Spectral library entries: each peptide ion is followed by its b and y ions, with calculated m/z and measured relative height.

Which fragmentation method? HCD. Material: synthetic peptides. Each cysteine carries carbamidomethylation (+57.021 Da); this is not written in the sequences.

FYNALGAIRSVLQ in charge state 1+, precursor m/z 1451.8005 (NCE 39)
147.076 140 y1+
260.160 130 y2+
311.139 490 b2+
425.182 999 b3+
496.219 579 b4+
602.362 110 y5+
609.303 100 b5+
666.325 130 b6+
737.362 110 b7+
843.505 120 y8+
1006.547 230 b9+
1093.579 100 b10+
1305.731 120 b12+

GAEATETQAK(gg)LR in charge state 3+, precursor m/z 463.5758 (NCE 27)
129.066 639 b2+
175.119 240 y1+
258.108 270 b3+
288.203 370 y2+
301.193 330 y4++
329.146 80 b4+
415.746 280 y6++
480.267 110 y7++
530.341 509 y3+
530.791 340 y8++
566.309 310 y9++
601.378 999 y4+
630.831 170 y10++
729.437 440 y5+
830.484 709 y6+
959.527 200 y7+
1060.575 80 y8+

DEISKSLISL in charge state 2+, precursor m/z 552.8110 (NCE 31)
132.102 460 y1+
219.134 999 y2+
245.077 859 b2+
358.161 90 b3+
445.193 80 b4+
660.320 120 b6+
660.429 110 y6+
747.461 480 y7+
773.404 340 b7+
860.545 300 y8+
886.488 120 b8+

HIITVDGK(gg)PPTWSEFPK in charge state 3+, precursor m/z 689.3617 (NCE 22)
147.113 20 y1+
244.166 40 y2+
251.150 90 b2+
364.234 40 b3+
391.234 20 y3+
465.282 30 b4+
489.772 310 b8++
496.248 20 y8++
538.298 70 b9++
544.774 999 y9++
564.350 70 b5+
607.309 30 y5+
637.349 20 b11++
665.843 10 y10++
679.377 90 b6+
694.354 30 y11++
730.388 20 b12++
736.399 60 b7+
793.388 40 y6+
838.426 20 b14++
851.925 20 y14++
894.436 30 y7+
908.467 60 y15++
911.960 30 b15++
978.537 350 b8+
991.488 120 y8+
1088.541 559 y9+

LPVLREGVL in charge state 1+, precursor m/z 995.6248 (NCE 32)
211.144 120 b2+
310.213 230 b3+
423.297 60 b4+
573.336 60 y5+
579.398 300 b5+
686.420 60 y6+
708.440 130 b6+
765.462 50 b7+
864.530 260 b8+
882.541 999 y8+

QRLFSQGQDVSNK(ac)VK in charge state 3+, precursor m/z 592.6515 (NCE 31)
147.113 130 y1+
246.181 50 y2+
273.163 10 b4++
285.167 110 b2+
316.679 40 b5++
358.719 10 y6++
380.709 40 b6++
398.251 80 b3+
409.219 100 b7++
416.287 90 y3+
473.249 10 b8++
530.330 170 y4+
530.762 80 b9++
545.319 360 b4+
617.362 999 y5+
632.352 290 b5+
716.430 500 y6+
760.410 330 b6+
765.887 10 b13++
817.432 240 b7+
831.457 729 y7+
945.490 70 b8+
959.516 80 y8+
1016.537 200 y9+
1060.517 210 b9+
1159.585 10 b10+

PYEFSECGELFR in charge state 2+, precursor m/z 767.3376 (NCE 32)
175.119 150 y1+
261.123 799 b2+
322.187 80 y2+
390.166 679 b3+
435.271 150 y3+
499.224 10 y8++
537.234 100 b4+
564.314 30 y4+
572.758 20 y9++
621.336 190 y5+
624.266 30 b5+
753.309 10 b6+
781.366 410 y6+
910.409 300 y7+
997.441 819 y8+
1099.404 20 b9+
1144.509 949 y9+
1273.552 999 y10+
1436.615 440 y11+

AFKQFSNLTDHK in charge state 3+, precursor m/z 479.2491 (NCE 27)
147.113 140 y1+
219.113 270 b2+
250.627 60 y4++
284.172 669 y2+
307.169 130 y5++
311.671 20 b5++
347.208 50 b3+
355.187 100 b6++
364.190 80 y6++
399.199 260 y3+
407.706 110 y7++
412.208 100 b7++
468.751 60 b8++
475.266 150 b4+
481.241 80 y8++
500.246 999 y4+
545.270 150 y9++
609.317 989 y10++
613.330 420 y5+
622.335 110 b5+
682.852 300 y11++
709.367 120 b6+
727.373 310 y6+
814.405 110 y7+
823.410 190 b7+
936.494 20 b8+
961.474 90 y8+
1089.532 70 y9+

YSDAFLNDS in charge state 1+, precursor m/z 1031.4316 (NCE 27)
221.077 80 y2+
251.103 150 b2+
335.120 360 y3+
366.130 759 b3+
437.167 909 b4+
448.204 380 y4+
584.235 999 b5+
595.272 340 y5+
666.309 50 y6+
697.319 659 b6+
811.362 230 b7+
926.389 290 b8+

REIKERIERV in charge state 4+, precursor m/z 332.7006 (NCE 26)
274.187 30 y2+
286.151 699 b2+
310.522 20 y7+++
336.711 70 y5++
348.217 280 y8+++
352.205 100 b8+++
399.235 130 b3+
401.233 819 y6++
403.230 40 y3+
406.741 30 b6++
465.280 999 y7++
516.314 30 y4+
521.822 30 y8++
527.330 20 b4+
527.804 10 b8++
586.343 20 y9++

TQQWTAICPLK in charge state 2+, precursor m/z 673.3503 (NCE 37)
147.113 270 y1+
230.114 819 b2+
260.197 160 y2+
351.204 40 y6++
357.250 999 y3+
358.172 230 b3+
517.280 709 y4+
544.251 30 b4+
630.364 180 y5+
701.401 240 y6+
716.336 20 b6+
802.449 390 y7+
988.528 230 y8+
1116.587 90 y9+

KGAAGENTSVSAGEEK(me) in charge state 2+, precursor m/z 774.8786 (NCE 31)
161.128 350 y1+
186.124 40 b2+
257.161 200 b3+
290.171 999 y2+
328.198 380 b4+
385.219 150 b5+
419.214 40 y3+
476.235 280 y4+
514.262 290 b6+
547.272 200 y5+
611.283 80 y12++
628.305 130 b7+
634.304 669 y6+
710.831 190 y15++
729.353 130 b8+
733.373 260 y7+
816.385 80 b9+
820.405 480 y8+
915.453 240 b10+
921.452 450 y9+
1002.485 80 b11+
1035.495 669 y10+
1073.522 140 b12+
1130.544 30 b13+
1164.538 220 y11+
1221.559 769 y12+
1259.586 500 b14+
1292.596 400 y13+
1363.634 150 y14+
1388.629 210 b15+
1420.655 589 y15+

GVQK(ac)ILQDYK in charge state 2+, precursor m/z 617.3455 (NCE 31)
147.113 200 y1+
157.097 290 b2+
285.156 250 b3+
310.176 649 y2+
425.203 350 y3+
455.261 400 b4+
475.271 10 y7++
539.301 220 y8++
553.262 430 y4+
568.345 160 b5+
666.346 999 y5+
681.429 50 b6+
779.430 879 y6+
949.535 729 y7+
1077.594 280 y8+